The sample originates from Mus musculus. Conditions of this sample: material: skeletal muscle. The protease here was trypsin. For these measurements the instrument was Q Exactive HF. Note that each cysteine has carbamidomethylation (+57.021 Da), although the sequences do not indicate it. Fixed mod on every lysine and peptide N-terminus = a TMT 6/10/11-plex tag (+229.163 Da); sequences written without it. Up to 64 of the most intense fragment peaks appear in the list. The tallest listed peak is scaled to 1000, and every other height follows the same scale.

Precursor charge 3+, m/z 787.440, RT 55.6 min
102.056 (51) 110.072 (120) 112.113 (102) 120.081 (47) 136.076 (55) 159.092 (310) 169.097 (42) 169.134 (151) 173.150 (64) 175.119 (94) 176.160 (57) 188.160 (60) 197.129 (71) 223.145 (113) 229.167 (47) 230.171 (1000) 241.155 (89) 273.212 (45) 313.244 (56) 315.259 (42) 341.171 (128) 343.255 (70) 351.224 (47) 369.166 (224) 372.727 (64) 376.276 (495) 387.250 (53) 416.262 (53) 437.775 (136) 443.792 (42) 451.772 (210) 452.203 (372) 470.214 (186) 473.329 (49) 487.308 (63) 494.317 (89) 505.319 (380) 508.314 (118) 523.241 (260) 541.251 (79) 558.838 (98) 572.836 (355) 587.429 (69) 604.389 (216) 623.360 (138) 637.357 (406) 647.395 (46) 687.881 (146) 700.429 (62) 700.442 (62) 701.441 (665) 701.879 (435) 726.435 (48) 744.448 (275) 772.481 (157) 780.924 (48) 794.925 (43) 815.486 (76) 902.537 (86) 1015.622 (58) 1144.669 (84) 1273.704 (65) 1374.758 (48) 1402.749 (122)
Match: KGEELEEEWAPVEK [99%]
Mods: only the fixed ones
Molecular formula: C98[13C]12H173N20[15N]3O33
Theoretical neutral mass: 2359.2880 Da
Cleavages seen: 12 of 13
Protein match: Adipocyte enhancer-binding protein 1 (Aebp1, Q640N1)
Location: 360-373
Assignments: 102.056 [imm(E)] | 159.092 [imm(W)] | 169.097 [internal AP] | 169.134 [internal PV-CO] | 197.129 [internal PV] | 230.171 [cleaved tag] | 351.224 [y4^2] | 376.276 [y1] | 387.250 [b3^2] | 451.772 [b4^2] | 487.308 [y2-H2O] | 505.319 [y2] | 508.314 [b5^2] | 572.836 [b6^2] | 587.429 [b1] | 604.389 [y3] | 637.357 [b7^2] | 701.441 [y4] | 701.879 [b8^2] | 772.481 [y5] | 794.925 [b9^2] | 902.537 [b4] | 1015.622 [b5] | 1144.669 [b6] | 1273.704 [b7] | 1374.758 [a8] | 1402.749 [b8]